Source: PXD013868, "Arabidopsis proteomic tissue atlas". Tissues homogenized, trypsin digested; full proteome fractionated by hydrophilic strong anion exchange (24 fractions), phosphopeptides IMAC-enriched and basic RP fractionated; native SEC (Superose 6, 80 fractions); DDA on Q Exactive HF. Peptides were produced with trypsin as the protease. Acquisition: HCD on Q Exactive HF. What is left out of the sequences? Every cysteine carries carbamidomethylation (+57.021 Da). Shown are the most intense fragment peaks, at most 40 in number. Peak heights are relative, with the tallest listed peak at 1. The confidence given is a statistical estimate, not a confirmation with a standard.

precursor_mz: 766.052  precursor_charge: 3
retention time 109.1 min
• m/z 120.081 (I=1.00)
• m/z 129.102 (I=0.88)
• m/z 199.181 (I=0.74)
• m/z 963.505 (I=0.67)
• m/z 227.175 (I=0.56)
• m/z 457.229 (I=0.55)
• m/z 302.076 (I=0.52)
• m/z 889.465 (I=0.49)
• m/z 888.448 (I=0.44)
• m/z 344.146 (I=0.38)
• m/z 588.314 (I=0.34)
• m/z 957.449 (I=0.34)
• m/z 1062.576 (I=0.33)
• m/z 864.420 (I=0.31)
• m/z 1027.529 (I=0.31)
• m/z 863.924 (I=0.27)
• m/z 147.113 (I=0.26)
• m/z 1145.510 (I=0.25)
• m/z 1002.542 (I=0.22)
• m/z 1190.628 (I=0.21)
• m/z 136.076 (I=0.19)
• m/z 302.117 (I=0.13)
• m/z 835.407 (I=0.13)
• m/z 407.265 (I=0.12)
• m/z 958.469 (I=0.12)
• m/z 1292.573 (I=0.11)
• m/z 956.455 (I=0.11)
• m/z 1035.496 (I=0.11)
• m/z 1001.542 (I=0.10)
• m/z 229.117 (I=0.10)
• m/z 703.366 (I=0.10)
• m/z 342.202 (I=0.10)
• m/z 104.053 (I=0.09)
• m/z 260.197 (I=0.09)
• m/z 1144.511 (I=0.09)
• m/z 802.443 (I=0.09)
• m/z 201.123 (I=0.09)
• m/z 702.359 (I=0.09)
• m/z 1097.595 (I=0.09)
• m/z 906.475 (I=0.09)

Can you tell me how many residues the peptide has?
23 amino acid residues.

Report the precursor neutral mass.
Neutral mass: 2295.134 Da; formula: (m/z − 1.00728) × 3.

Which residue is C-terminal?
Lysine, i.e. K.

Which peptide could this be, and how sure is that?
ILDDIGGAFGM(ox)GAVGGSAFHFIK
Confidence in the match: firm
Not ruled out: none

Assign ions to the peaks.
104.053 is immonium M, 120.081 is immonium F, 129.102 is y1-H2O, 147.113 is y1, 199.181 is a2, 201.123 is int(LD-CO), 227.175 is b2, 229.117 is int(LD), 260.197 is y2, 342.202 is b3, 344.146 is int(LDD), 407.265 is y3, 457.229 is b4, 835.407 is y17++, 863.924 is y18++, 864.420 is y18++ M+1, 889.465 is y8-NH3, 906.475 is y8, 963.505 is y9, 1035.496 is y21++, 1062.576 is y10, 1190.628 is y12
Another precursor seems to contribute: IADAHSDFVMGFISVNPASWK (3+, m/z 764.71): 588.314 is y5, 702.359 is y6, 1001.542 is y9, 1144.511 is b11